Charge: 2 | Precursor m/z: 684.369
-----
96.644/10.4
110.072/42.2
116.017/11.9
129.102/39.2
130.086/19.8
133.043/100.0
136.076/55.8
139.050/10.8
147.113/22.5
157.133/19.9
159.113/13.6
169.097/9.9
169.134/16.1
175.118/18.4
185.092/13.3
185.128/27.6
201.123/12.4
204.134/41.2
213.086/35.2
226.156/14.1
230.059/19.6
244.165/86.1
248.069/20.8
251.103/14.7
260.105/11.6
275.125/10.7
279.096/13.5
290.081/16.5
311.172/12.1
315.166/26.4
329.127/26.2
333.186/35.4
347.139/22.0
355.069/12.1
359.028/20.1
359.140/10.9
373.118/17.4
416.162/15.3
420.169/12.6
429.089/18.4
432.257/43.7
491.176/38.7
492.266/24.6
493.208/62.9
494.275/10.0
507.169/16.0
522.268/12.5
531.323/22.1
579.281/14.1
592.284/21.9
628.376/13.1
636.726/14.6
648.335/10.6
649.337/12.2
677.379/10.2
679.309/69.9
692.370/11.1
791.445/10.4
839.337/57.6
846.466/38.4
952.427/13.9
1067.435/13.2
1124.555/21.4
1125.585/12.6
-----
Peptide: unknown
Neutral mass: 1366.723 Da

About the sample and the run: The protease used was trypsin. Instrument and fragmentation method: Q Exactive, HCD.